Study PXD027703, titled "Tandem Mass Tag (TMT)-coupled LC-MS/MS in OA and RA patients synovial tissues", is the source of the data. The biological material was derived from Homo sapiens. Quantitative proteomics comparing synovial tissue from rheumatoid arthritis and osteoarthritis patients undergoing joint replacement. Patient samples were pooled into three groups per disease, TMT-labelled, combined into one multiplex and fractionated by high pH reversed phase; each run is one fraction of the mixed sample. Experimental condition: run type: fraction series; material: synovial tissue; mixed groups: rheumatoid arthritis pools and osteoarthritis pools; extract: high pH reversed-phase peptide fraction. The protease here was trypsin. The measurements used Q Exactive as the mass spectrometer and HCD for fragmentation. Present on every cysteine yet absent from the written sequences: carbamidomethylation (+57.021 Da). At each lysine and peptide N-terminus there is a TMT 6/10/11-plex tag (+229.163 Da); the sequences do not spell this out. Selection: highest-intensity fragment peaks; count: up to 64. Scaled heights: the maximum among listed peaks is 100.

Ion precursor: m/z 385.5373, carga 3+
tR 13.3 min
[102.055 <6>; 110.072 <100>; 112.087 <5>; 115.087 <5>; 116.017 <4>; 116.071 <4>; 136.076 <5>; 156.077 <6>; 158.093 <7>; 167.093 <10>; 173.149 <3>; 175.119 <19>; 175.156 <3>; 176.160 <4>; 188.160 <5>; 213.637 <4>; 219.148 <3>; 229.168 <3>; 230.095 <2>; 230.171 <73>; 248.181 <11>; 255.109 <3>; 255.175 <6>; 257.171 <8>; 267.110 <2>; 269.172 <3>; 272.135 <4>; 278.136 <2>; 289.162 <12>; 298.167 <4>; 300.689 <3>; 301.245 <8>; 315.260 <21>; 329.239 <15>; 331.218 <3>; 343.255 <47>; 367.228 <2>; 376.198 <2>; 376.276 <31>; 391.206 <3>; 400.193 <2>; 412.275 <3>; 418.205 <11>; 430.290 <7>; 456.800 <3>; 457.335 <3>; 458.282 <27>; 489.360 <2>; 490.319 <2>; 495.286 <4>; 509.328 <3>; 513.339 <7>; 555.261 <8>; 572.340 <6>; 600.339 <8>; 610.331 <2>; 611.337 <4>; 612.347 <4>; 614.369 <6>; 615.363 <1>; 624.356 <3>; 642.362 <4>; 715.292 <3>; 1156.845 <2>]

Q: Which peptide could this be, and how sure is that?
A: LPCHENR [99%]

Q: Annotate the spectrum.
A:
102.055: Imm-E
110.072: Imm-H
112.087: Imm-R-NH3
158.093: y1-NH3
175.119: y1
230.171: intact tag
267.110: internal-HE
272.135: y2-NH3
278.136: y4++
289.162: y2
315.260: a1
343.255: b1
400.193: y3-H2O
418.205: y3
555.261: y4
572.340: a3
600.339: b3
715.292: y5

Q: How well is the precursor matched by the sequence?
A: The error is +3.1 ppm relative to the theoretical m/z of 385.5361.